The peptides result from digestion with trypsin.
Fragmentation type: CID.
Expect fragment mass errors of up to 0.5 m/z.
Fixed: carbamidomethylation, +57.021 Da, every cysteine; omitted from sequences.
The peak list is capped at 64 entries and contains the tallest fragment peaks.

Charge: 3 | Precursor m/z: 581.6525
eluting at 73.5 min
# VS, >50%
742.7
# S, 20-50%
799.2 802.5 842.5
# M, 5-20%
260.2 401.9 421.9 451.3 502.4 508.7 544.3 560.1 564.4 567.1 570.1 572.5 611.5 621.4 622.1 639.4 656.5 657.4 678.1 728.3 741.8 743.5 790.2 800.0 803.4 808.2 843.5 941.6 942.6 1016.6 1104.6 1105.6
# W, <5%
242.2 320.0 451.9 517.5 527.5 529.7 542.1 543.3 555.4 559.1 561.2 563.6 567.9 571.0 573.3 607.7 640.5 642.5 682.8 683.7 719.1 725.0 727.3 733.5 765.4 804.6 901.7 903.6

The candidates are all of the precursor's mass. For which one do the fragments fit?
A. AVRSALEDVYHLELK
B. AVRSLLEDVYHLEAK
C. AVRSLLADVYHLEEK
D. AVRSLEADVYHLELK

D. Matched fragment ions of the b and y series: 20 for A, 4 for B, 4 for C and 22 for D.

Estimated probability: 0.99
What each peak is: 242.2 y2-H2O | 260.2 y2 | 401.9 y6++ | 421.9 b8++ | 451.3 y7++ | 502.4 y4 | 527.5 b5 | 621.4 b11++ | 639.4 y5 | 640.5 y5 M+1 | 656.5 b6 | 657.4 b6 M+1 | 678.1 b12++ | 742.7 b13++ | 799.2 b14++ | 802.5 y6 | 803.4 y6 M+1 | 842.5 b8 | 843.5 b8 M+1 | 901.7 y7 | 941.6 b9 | 942.6 b9 M+1 | 1016.6 y8 | 1104.6 b10 | 1105.6 b10 M+1